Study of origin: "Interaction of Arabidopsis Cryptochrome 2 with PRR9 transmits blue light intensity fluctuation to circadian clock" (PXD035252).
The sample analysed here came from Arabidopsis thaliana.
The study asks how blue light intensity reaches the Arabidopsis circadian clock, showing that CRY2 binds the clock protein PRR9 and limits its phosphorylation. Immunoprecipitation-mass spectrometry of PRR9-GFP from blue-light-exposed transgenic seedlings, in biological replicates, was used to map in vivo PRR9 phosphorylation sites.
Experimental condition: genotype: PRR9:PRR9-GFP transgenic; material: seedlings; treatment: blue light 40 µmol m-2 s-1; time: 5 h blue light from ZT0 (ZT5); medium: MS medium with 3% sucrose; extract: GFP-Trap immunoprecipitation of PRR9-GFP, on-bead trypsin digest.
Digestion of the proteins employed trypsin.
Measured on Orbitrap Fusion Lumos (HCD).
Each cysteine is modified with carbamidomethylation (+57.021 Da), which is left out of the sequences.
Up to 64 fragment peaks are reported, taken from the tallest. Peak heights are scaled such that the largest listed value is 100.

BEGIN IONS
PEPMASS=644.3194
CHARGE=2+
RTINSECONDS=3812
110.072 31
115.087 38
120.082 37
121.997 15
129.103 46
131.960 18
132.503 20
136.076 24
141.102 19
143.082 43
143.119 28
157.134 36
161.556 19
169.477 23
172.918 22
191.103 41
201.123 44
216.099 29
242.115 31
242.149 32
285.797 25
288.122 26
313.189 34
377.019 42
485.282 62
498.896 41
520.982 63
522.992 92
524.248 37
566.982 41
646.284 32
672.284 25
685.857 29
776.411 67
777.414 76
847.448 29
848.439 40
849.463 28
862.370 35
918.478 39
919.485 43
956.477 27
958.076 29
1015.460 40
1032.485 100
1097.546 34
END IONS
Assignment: AAIGLSEHGFNTA
Reliability: 0.99
PTMs: none; Formula: C56H86N16O19; Precursor mass error: -1.0 ppm; Matched intensity: 30%; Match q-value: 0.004; Precursor neutral mass: 1286.624 Da; Peptide ends: one end was not made by the enzyme; Residues the ladder does not order: S6-E7, H8-N11, T12-A13
Explained peaks:
1032.485  y10
143.082  b2
191.103  y2
1015.460  y10-NH3
115.087  a2
120.082  imm F
862.370  y8
313.189  b4
1097.546  b11
242.149  int(AIG)
646.284  y6
110.072  imm H
288.122  y3-NH3